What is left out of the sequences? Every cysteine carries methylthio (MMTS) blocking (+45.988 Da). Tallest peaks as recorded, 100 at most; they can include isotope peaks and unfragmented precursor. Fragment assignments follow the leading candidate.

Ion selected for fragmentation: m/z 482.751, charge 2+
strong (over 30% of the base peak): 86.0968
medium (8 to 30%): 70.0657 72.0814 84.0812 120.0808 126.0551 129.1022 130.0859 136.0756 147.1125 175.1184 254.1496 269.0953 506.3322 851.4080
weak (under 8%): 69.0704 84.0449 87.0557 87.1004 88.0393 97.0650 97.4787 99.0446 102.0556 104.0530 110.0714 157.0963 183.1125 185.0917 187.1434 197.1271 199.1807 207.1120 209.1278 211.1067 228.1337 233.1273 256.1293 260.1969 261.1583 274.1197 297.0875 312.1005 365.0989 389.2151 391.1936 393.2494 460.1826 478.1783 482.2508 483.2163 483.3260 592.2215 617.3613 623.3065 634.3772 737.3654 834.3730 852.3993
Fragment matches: 84.0812: immonium K-NH3; 86.0968: immonium L/I; 87.0557: immonium N; 87.1004: immonium L/I iso1; 129.1022: y1-H2O; 130.0859: y1-NH3; 147.1125: y1; 211.1067: b2-NH3; 228.1337: b2; 260.1969: y2; 478.1783: b4; 592.2215: b5; 737.3654: y6; 851.4080: y7
Rank 1: INCTNLIK
Confidence: 0.99
Formula: C40H73N11O12S2
Theoretical neutral mass: 963.4882 Da
Share of listed intensity explained: 46%
Backbone bonds with an ion: 6 of 7
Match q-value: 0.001
From protein: PAN2-PAN3 deadenylation complex subunit PAN3 (PAN3, P36102)
Protein's organism: Saccharomyces cerevisiae
Precursor neutral mass: 963.487 Da

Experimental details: Species: Saccharomyces cerevisiae. Conditions of this sample: material: whole cell lysate, affinity pulldown eluate; medium: YPD; time: mid-exponential phase. The protein sample was treated with trypsin for digestion. The measurements were made on Q Exactive.